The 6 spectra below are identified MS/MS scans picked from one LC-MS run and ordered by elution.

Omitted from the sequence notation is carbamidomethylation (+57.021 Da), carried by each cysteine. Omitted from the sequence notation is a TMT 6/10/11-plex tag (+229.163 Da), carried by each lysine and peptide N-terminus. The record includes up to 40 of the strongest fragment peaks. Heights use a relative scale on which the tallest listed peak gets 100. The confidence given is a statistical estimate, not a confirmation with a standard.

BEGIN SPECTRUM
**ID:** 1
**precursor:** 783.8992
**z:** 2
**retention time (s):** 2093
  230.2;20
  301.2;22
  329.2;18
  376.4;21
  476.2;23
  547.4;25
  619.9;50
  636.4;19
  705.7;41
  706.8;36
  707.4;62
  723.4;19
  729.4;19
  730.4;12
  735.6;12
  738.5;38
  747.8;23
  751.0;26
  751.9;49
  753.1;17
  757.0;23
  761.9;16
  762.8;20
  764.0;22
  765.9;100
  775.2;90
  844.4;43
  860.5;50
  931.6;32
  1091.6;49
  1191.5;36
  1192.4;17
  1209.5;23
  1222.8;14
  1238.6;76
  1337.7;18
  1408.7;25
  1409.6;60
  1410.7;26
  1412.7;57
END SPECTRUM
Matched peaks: 301.2 a1, 329.2 b1, 376.4 y1, 476.2 b2, 547.4 y3, 619.9 y8++, 636.4 b3, 707.4 y4, 723.4 b4, 775.2 precursor-H2O++, 844.4 y5, 860.5 b5, 931.6 y6, 1091.6 y7, 1191.5 b8, 1192.4 b8 isotope, 1238.6 y8
Ranking:
1. VFCSHCGNK | 0.99
Modified residues: only the fixed ones | Elemental formula: C61[13C]8H109N17[15N]2O18S2 | Theoretical neutral mass: 1565.7848 Da | Intensity explained: 48% | Order not fixed by the main ion series: G7-N8

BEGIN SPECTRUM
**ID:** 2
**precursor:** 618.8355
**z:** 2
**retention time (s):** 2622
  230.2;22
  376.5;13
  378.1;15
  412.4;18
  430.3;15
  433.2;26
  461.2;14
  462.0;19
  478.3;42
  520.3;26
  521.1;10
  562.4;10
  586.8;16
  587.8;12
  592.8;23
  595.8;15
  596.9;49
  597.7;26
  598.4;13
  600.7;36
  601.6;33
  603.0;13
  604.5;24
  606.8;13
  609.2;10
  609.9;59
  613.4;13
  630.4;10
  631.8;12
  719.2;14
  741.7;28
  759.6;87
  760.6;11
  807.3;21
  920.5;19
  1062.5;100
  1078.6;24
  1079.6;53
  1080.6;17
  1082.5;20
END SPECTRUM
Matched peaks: 412.4 b2-H2O, 430.3 b2, 461.2 y4-NH3 or y8++, 478.3 y4, 609.9 precursor-H2O++, 630.4 b4, 759.6 b5, 760.6 b5 isotope, 807.3 y7, 920.5 y8, 1062.5 b8
Ranking:
1. SLSLESTDR | 0.98
Modified residues: only the fixed ones | Elemental formula: C48[13C]4H90N13[15N]O20 | Theoretical neutral mass: 1235.6560 Da | Intensity explained: 39% | Order not fixed by the main ion series: S3-L4, S6-D8

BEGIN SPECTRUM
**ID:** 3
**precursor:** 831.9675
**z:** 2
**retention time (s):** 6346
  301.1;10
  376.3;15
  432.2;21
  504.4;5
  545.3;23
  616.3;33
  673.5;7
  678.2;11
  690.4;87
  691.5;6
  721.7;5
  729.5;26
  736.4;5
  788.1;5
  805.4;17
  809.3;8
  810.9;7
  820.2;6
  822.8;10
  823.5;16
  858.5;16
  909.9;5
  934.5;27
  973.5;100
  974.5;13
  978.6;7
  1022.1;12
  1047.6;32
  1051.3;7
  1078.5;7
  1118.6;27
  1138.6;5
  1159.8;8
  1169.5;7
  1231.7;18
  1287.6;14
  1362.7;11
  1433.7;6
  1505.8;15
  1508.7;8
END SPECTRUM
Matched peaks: 301.1 b1, 376.3 y1, 432.2 b2, 504.4 y2, 545.3 b3, 616.3 b4, 690.4 y3, 691.5 y3 isotope, 729.5 b5, 805.4 y4, 822.8 precursor-H2O++, 858.5 b6, 934.5 y5, 973.5 b7, 974.5 b7 isotope, 1047.6 y6, 1118.6 y7, 1159.8 b8, 1231.7 y8, 1287.6 b9, 1362.7 y9
Ranking:
1. AMLAIEDWQK | 0.99
Modified residues: only the fixed ones | Elemental formula: C70[13C]8H125N15[15N]2O20S | Theoretical neutral mass: 1661.9217 Da | Intensity explained: 78% | Order not fixed by the main ion series: none

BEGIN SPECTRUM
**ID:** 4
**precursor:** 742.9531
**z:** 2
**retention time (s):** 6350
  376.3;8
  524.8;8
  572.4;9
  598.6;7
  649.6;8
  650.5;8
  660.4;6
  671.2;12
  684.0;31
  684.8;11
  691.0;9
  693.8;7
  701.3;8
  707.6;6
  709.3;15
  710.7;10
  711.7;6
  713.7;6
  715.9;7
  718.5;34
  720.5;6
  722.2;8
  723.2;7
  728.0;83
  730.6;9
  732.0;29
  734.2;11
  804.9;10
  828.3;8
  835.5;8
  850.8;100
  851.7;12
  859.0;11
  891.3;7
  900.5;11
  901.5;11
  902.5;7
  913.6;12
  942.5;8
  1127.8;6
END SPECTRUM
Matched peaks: 572.4 b3, 671.2 b4, 701.3 y7, 734.2 precursor-H2O++, 913.6 y9, 942.5 b7, 1127.8 y11
Ranking:
1. QVDVLGTVIGVR | 0.90
Modified residues: only the fixed ones | Elemental formula: C63[13C]4H118N17[15N]O19 | Theoretical neutral mass: 1483.8925 Da | Intensity explained: 11% | Order not fixed by the main ion series: V2-D3, G6-T7, V8-R12

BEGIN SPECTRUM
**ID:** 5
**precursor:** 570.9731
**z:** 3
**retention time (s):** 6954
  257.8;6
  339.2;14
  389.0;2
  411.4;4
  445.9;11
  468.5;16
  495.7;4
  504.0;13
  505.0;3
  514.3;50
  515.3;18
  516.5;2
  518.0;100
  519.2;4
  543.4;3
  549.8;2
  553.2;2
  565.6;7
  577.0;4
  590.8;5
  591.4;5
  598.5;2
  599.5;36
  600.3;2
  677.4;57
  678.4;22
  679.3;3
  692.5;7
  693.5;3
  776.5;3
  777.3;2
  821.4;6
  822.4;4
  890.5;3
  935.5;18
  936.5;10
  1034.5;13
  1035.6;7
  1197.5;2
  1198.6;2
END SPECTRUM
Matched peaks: 257.8 y4++, 339.2 y5++, 389.0 y6++, 445.9 y7++, 468.5 b5++, 514.3 y4, 515.3 y4 isotope, 518.0 b6++, 599.5 b7++, 677.4 y5, 678.4 y5 isotope, 692.5 b3, 693.5 b3 isotope, 776.5 y6, 777.3 y6 isotope, 821.4 b4, 822.4 b4 isotope, 890.5 y7, 935.5 b5, 936.5 b5 isotope, 1034.5 b6, 1035.6 b6 isotope, 1197.5 b7
Ranking:
1. WYLENVYPELR | 0.99
Modified residues: only the fixed ones | Elemental formula: C79[13C]4H120N17[15N]O21 | Theoretical neutral mass: 1709.8980 Da | Intensity explained: 86% | Order not fixed by the main ion series: W1-L3, P8-R11

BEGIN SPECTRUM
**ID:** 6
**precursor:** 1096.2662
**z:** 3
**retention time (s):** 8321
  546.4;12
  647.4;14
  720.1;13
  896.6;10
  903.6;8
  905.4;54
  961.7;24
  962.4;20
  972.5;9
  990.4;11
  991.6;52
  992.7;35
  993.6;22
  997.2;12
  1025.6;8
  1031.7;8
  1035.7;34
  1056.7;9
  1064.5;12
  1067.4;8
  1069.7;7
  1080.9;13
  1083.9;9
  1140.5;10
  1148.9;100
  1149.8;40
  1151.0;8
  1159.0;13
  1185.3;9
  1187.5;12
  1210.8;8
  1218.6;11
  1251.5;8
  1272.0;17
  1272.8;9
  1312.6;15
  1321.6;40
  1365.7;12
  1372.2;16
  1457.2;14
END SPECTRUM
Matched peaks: 903.6 b4-NH3, 905.4 b12++, 961.7 b13++, 991.6 y7, 992.7 y7 isotope, 1031.7 b5-H2O, 1148.9 b16++, 1218.6 y9, 1251.5 b7, 1321.6 b19++, 1365.7 y10
Ranking:
1. SKFVESDADEELLFNIPFTGNVK | 0.90
Modified residues: only the fixed ones | Elemental formula: C142[13C]12H239N30[15N]3O45 | Theoretical neutral mass: 3285.7741 Da | Intensity explained: 47% | Order not fixed by the main ion series: S1-D7, A8-L12, N15-I16, P17-T19, G20-K23

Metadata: This sample is of Homo sapiens origin. Recorded for this sample: fraction: 17. Cleavage enzyme: trypsin. These are CID spectra acquired on Orbitrap Fusion Lumos. Fragment tolerance: 0.5 m/z.